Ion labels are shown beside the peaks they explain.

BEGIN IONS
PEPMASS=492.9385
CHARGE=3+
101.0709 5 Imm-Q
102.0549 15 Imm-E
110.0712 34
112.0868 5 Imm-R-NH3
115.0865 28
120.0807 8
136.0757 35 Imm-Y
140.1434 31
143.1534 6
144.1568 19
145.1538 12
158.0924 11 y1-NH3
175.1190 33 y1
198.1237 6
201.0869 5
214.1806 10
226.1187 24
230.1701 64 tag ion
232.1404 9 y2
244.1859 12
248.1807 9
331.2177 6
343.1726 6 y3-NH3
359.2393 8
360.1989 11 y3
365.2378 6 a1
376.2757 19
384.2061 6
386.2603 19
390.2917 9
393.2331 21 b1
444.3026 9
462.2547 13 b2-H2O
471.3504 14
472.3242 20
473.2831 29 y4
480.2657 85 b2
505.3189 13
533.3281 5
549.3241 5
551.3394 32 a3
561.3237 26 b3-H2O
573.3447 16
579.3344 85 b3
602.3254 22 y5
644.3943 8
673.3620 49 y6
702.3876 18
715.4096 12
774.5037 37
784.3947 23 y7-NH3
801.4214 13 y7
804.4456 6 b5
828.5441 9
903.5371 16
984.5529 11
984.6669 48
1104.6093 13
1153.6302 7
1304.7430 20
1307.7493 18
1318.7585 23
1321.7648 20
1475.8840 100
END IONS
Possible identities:
1. [TMT6plex]-YSVPQAELQGR (99%)
Chemical formula: C62[13C]4H106N17[15N]O20 | Monoisotopic mass: 1475.7935 Da | Precursor error: +0.1 ppm | Intensity explained: 46% | Bond coverage: 10 of 10 | Source protein: Synaptotagmin-like protein 1 (SYTL1, Q8IYJ3) | Protein positions: 336-346 | Taxon: Homo sapiens

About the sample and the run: The analysed material came from Homo sapiens. Recorded for this sample: material: esophageal biopsy; multiplexed: Barrett's esophagus, paired adjacent normal and non-Barrett's control biopsies. Digestion: trypsin. These spectra were measured on Q Exactive HF-X. Fragment m/z values are singly charged equivalents where a charge could be assigned, and as recorded otherwise.